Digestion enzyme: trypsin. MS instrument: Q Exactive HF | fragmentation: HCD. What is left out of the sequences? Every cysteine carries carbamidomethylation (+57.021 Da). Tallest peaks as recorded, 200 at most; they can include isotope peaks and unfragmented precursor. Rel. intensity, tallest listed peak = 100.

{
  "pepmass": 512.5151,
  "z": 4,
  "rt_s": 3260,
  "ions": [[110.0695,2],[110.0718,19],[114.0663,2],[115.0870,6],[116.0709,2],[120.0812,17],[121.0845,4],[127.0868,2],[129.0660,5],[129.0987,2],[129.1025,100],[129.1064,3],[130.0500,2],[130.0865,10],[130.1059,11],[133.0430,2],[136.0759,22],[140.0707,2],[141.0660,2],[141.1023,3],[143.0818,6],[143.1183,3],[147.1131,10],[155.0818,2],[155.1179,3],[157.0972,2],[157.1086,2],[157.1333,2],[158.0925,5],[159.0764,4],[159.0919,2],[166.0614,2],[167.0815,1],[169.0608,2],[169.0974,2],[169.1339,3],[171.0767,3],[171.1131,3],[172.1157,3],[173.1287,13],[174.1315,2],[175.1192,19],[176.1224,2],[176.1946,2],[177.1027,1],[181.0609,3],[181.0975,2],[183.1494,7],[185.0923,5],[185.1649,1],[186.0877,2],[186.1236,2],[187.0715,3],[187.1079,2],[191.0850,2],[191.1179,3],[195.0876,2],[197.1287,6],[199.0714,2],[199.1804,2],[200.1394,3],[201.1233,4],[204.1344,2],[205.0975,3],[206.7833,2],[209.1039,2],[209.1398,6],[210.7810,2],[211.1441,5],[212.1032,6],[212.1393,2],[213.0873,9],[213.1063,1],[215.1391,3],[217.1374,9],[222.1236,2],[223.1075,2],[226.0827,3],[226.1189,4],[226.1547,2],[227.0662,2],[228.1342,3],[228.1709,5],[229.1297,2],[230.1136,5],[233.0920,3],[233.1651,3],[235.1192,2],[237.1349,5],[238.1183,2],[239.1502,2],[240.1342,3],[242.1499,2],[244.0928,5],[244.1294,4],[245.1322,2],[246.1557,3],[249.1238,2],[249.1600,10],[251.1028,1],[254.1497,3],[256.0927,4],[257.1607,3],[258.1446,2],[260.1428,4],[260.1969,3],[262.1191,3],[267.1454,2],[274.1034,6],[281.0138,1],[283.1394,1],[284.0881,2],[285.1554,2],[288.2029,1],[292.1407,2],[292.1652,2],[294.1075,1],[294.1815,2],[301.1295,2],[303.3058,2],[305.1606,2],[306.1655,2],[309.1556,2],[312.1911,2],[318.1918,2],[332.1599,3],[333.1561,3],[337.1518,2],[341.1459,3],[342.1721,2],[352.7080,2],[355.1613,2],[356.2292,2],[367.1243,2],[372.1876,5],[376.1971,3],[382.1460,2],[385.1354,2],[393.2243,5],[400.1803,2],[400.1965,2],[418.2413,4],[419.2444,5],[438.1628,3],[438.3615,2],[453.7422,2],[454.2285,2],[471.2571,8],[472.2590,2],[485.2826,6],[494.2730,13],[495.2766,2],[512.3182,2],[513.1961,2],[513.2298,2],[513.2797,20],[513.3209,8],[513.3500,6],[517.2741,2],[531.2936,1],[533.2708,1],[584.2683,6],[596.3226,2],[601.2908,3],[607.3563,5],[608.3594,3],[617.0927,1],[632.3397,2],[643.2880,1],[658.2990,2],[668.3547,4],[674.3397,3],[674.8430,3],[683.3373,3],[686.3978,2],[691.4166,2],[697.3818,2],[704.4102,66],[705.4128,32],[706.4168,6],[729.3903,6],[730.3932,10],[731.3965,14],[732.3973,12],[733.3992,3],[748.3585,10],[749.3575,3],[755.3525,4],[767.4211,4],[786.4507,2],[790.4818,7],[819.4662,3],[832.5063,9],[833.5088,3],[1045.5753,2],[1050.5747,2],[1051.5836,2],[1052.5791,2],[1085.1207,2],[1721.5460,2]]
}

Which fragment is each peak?
ion	m/z
y6	704.41
y6 isotope	705.41
y1	175.12
immonium F	120.08
y4	494.27
y7	832.51
b4	471.26
y6 2nd isotope	706.42
internal GES	274.10
y5	607.36
b2-NH3	211.14
internal KQD	372.19
y3	393.22
y1-NH3	158.09
b2	228.17
internal GES-H2O	256.09
immonium F isotope	121.08
y7 isotope	833.51
y12-NH3++ isotope	674.84
b6	683.34
y2	246.16
y5 isotope	608.36
internal QDP	341.15
y12-NH3++	674.34
y3-NH3	376.20
y6++	352.71
b4 isotope	472.26
internal PLT	312.19
y9	1050.57
y2-NH3	229.13
y9-NH3++	517.27
b4-NH3	454.23
internal PLT-H2O	294.18
y1-H2O	157.11
y1 isotope	176.12
b6++	342.17
y6-H2O	686.40
b3	356.23
y9 isotope	1051.58
y4 isotope	495.28
y9 2nd isotope	1052.58

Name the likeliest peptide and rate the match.
VKQDPDQGESMKPLTFAR
Conf.: high
Probable second peptide in the scan: AASIFGGAKPVDTAAR/3 at m/z 511.28, with b2 143.08, b3 230.11, y4 418.24, y5 533.27, y6 632.34, y7 729.39